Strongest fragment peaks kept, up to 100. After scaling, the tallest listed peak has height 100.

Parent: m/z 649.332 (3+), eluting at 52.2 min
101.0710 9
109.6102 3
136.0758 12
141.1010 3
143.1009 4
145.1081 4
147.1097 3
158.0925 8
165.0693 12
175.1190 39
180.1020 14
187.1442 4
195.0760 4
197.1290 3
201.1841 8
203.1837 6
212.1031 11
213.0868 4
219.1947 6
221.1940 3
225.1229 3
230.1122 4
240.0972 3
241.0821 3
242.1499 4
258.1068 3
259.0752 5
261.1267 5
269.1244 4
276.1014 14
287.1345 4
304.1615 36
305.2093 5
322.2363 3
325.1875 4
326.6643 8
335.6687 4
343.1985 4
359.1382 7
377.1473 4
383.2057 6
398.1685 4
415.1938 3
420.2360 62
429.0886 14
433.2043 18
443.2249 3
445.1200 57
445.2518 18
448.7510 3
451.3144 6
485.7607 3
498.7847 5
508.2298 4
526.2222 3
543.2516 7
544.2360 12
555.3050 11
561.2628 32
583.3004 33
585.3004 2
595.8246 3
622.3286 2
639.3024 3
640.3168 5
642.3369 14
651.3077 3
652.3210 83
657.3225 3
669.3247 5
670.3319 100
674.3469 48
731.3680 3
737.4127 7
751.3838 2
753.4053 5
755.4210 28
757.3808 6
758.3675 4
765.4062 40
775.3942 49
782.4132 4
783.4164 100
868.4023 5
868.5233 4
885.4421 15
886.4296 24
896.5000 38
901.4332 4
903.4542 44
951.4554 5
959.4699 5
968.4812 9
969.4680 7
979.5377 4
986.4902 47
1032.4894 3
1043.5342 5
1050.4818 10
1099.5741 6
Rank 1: (itraq8)-DYSLIM(ox)QTLQEER, 0.99
Mods: an iTRAQ 8-plex tag on the N-terminus and oxidation on M6; Chemical formula: C76[13C]7H136N21[15N]O29S; Monoisotopic mass: 1944.9769 Da; Matched intensity: 76%; Cleavages seen: 12 of 12; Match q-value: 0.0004; Protein match: Transmembrane and coiled-coil domain family 1 (Tmcc1, D3ZH14); Precursor neutral mass: 1944.974 Da; Residues the ladder does not order: none
Ions assigned:
| m/z | ion |
|---|---|
| 101.0710 | immonium Q |
| 136.0758 | immonium Y |
| 158.0925 | y1-NH3+ |
| 175.1190 | y1+ |
| 212.1031 | int(QT-H2O) |
| 230.1122 | int(QT) |
| 240.0972 | int(QE-H2O) |
| 242.1499 | int(LQ) |
| 258.1068 | int(QE) |
| 261.1267 | int(IM(ox)) |
| 276.1014 | int(M(ox)Q) |
| 287.1345 | y2-NH3+ |
| 304.1615 | y2+ |
| 305.2093 | cleaved tag |
| 325.1875 | int(QTL-H2O) |
| 343.1985 | int(QTL) |
| 359.1382 | int(M(ox)QT-H2O) |
| 377.1473 | int(M(ox)QT) |
| 415.1938 | y3-H2O+ |
| 420.2360 | b1+ |
| 433.2043 | y3+ |
| 443.2249 | y7-H2O++ |
| 543.2516 | y4-H2O+ |
| 544.2360 | y4-NH3+ |
| 555.3050 | a2+ |
| 561.2628 | y4+ |
| 583.3004 | b2+ |
| 642.3369 | a3+ |
| 652.3210 | b3-H2O+ |
| 657.3225 | y5-NH3+ |
| 670.3319 | b3+ |
| 674.3469 | y5+ |
| 755.4210 | a4+ |
| 757.3808 | y6-H2O+ |
| 758.3675 | y6-NH3+ |
| 765.4062 | b4-H2O+ |
| 775.3942 | y6+ |
| 783.4164 | b4+ |
| 885.4421 | y7-H2O+ |
| 886.4296 | y7-NH3+ |
| 896.5000 | b5+ |
| 903.4542 | y7+ |
| 979.5377 | b6-CH4SO+ |
| 986.4902 | y8-CH4SO+ |
| 1032.4894 | y8-H2O+ |
| 1043.5342 | b6+ |
| 1050.4818 | y8+ |
| 1099.5741 | y9-CH4SO+ |

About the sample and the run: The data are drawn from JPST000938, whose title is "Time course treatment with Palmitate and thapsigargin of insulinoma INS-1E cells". The sample is from Rattus rattus. Digestion of the proteins employed trypsin. Fragmentation was carried out by HCD, with LTQ Orbitrap Velos as the instrument.